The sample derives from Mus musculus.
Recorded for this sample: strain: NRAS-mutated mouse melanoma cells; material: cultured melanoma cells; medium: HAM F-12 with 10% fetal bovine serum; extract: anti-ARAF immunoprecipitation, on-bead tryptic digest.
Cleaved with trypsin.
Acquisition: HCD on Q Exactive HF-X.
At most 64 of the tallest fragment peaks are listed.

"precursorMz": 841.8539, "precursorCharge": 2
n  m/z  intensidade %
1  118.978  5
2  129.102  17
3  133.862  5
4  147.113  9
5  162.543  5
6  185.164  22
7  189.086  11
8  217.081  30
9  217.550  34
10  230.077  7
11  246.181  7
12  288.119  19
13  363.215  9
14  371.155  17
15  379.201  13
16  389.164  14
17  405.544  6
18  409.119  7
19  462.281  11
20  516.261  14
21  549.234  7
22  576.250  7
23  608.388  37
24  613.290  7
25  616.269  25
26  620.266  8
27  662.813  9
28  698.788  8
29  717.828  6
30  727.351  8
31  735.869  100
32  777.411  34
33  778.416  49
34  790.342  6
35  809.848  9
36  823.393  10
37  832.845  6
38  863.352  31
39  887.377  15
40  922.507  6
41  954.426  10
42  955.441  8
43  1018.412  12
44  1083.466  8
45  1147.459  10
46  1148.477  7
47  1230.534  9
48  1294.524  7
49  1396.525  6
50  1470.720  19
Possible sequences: {"SEATFEMSM(ox)HHTMK": 0.95}
Mods: oxidation on M9; Elemental formula: C69H107N19O24S3; Calculated monoisotopic mass: 1681.6898 Da; Matched intensity: 31%; Backbone bonds with an ion: 9 of 13; Source protein: E3 ubiquitin-protein ligase MYCBP2 (Mycbp2, Q7TPH6); Residues: 3210-3223; Species: Mus musculus; Neutral mass: 1681.693 Da
Identified fragments: 217.081 b2 | 288.119 b3 | 129.102 y1-H2O | 371.155 b4-H2O | 887.377 y7 | 389.164 b4 | 516.261 y4 | 379.201 y3 | 1018.412 y8 | 189.086 a2 | 954.426 y8-CH4SO | 1147.459 y9 | 1230.534 y10-CH4SO | 809.848 precursor-CH4SO++ | 147.113 y1 | 1083.466 y9-CH4SO | 1294.524 y10 | 832.845 precursor-H2O++